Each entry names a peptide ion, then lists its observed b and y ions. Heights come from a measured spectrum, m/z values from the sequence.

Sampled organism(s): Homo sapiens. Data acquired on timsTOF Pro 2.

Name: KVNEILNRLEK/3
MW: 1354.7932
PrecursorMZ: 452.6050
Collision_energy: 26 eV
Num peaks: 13
342.214 42 b3
349.216 29 b6^2
389.239 45 y3
471.256 48 b4
564.822 100 y9^2
584.340 29 b5
605.351 47 b10^2
614.356 56 y10^2
659.383 57 y5
772.468 66 y6
885.552 27 y7
1014.594 46 y8
1128.637 21 y9

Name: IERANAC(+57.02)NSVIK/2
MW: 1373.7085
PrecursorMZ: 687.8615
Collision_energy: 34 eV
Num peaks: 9
260.197 77 y2
560.340 83 y5
584.315 71 b5
655.352 65 b6
815.383 25 b7
976.488 39 y9
1016.458 23 b9
1115.526 55 b10
1228.610 100 b11

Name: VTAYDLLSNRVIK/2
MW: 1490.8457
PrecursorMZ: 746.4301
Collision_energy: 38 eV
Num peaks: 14
272.160 100 b3
435.224 81 b4
550.251 76 b5
629.409 79 y5
663.335 44 b6
716.441 85 y6
829.525 29 y7
942.609 75 y8
1057.636 56 y9
1133.595 48 b10
1220.700 46 y10
1232.663 64 b11
1291.737 30 y11
1345.747 16 b12

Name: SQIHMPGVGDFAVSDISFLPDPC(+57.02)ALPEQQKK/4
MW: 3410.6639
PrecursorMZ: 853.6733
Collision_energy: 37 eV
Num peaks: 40
216.098 30 b2
275.208 41 y2
466.241 13 b4
511.740 36 b10^2
585.274 34 b11^2
597.281 26 b5
599.816 41 y10^2
620.793 100 b12^2
657.330 27 y11^2
670.327 35 b13^2
705.856 33 y12^2
713.843 39 b14^2
751.356 13 b7
757.420 24 y6
762.398 30 y13^2
771.356 55 b15^2
835.932 32 y14^2
850.424 18 b8
870.504 26 y7
871.414 29 b17^2
879.448 77 y15^2
907.445 31 b9
935.990 25 y16^2
941.541 15 y8
944.949 28 b18^2
993.504 6 y17^2
1022.472 30 b10
1037.020 60 y18^2
1086.554 17 y19^2
1122.073 25 y20^2
1169.541 17 b11
1195.607 27 y21^2
1198.625 23 y10
1240.578 17 b12
1339.646 13 b13
1359.676 18 y25^2
1408.202 25 y26^2
1410.705 29 y12
1523.789 15 y13
1541.705 22 b15

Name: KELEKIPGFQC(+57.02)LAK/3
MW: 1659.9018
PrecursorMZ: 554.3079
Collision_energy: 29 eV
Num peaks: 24
258.145 30 b2
371.229 3 b3
448.266 29 b8^2
460.737 100 y8^2
491.265 31 y4
500.271 9 b4
517.279 21 y9^2
521.800 31 b9^2
581.326 28 y10^2
619.323 14 y5
628.366 46 b5
645.847 36 y11^2
665.845 21 b11^2
702.389 31 y12^2
741.451 43 b6
757.905 31 b13^2
766.392 34 y6
766.911 23 y13^2
823.413 47 y7
895.525 14 b8
920.466 44 y8
1033.550 16 y9
1042.593 3 b9
1161.645 16 y10

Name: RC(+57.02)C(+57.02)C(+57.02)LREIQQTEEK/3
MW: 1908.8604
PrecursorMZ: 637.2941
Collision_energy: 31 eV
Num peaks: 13
276.155 55 y2
405.198 77 y3
574.760 65 b8^2
634.304 100 y5
637.341 5 y10^2
638.789 15 b9^2
702.818 40 b10^2
750.284 41 b5
753.342 58 b11^2
762.363 33 y6
817.863 50 b12^2
882.385 45 b13^2
1035.428 41 b7

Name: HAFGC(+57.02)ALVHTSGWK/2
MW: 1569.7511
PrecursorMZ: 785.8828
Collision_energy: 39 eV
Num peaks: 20
209.103 46 b2
356.172 59 b3
390.214 43 y3
413.193 62 b4
477.246 89 y4
573.224 73 b5
578.293 48 y5
644.261 60 b6
715.352 70 y6
757.345 65 b7
814.421 21 y7
856.413 71 b8
927.505 92 y8
993.472 29 b9
998.542 100 y9
1158.572 22 y10
1181.552 50 b11
1215.594 20 y11
1362.662 46 y12
1433.699 67 y13

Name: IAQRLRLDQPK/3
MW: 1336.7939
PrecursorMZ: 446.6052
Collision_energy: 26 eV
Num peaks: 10
244.166 34 y2
369.740 4 b6^2
426.282 16 b7^2
435.264 56 y7^2
469.288 35 b4
483.796 92 b8^2
547.825 100 b9^2
582.372 18 b5
612.862 54 y10^2
966.584 4 b8

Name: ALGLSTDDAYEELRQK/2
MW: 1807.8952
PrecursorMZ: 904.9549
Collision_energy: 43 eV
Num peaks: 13
355.234 91 b4
431.272 75 y3
658.341 92 b7
673.399 55 y5
773.368 65 b8
802.442 24 y6
965.505 100 y7
1007.468 47 b10
1036.542 51 y8
1266.596 97 y10
1367.644 90 y11
1378.637 33 b13
1454.676 74 y12

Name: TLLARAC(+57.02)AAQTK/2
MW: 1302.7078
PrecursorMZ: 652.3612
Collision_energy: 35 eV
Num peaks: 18
215.139 19 b2
248.160 40 y2
328.223 20 b3
376.219 30 y3
447.256 23 y4
518.293 14 y5
555.361 23 b5
626.398 28 b6
678.324 25 y6
749.361 38 y7
786.429 41 b7
857.466 37 b8
905.462 27 y8
928.503 51 b9
976.499 31 y9
1056.562 100 b10
1089.583 39 y10
1157.609 34 b11

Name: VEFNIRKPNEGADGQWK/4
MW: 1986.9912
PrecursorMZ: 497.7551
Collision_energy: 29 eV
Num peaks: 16
333.192 55 y2
518.272 66 y4
551.252 66 y10^2
633.299 55 y5
678.357 30 b12^2
693.350 66 y12^2
704.336 49 y6
749.892 84 y13^2
761.358 87 y7
764.381 51 b14^2
806.913 100 y14^2
880.447 74 y15^2
887.510 30 b7
890.400 26 y8
1004.443 45 y9
1101.496 22 y10

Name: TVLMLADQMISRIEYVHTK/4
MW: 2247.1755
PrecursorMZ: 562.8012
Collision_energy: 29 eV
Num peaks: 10
385.219 33 y3
445.248 44 b4
623.351 100 y10^2
647.351 70 y5
752.901 40 y12^2
801.423 38 b14^2
810.414 71 y13^2
845.933 55 y14^2
902.475 65 y15^2
967.995 67 y16^2